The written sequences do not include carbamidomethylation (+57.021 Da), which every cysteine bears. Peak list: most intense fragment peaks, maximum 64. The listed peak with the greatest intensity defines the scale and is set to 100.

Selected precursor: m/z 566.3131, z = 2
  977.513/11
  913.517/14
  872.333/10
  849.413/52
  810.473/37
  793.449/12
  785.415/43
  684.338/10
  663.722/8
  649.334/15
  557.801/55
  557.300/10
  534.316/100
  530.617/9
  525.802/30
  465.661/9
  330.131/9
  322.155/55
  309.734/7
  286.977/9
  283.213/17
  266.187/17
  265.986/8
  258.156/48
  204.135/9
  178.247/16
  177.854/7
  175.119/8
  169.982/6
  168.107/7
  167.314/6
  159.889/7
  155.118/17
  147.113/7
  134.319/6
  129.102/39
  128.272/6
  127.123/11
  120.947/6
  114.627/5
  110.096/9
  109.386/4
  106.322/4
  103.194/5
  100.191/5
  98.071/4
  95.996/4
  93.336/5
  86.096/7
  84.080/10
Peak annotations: 175.119: y(1), 322.155: y(2), 649.334: y(5), 849.413: y(7), 977.513: y(8), 155.118: b(1), 283.213: b(2), 810.473: b(7), 258.156: y(2)-CH4SO, 785.415: y(7)-CH4SO, 266.187: b(2)-NH3, 793.449: b(7)-NH3, 127.123: a(1), 534.316: prec-CH4SO^2, 557.801: prec-NH3^2, 84.080: imm K-NH3, 86.096: imm L/I
Assignment: [Delta:H(2)C(2)]-KKAELVDM[Oxidation]R
Posterior probability: 80%
Next best: other - 20%

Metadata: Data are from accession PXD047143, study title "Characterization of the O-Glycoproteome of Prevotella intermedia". Material from Prevotella intermedia ATCC 25611 = DSM 20706 was analysed. Sample details: strain: ATCC 25611. Cleaved with trypsin. The spectra were recorded on Orbitrap Fusion Lumos.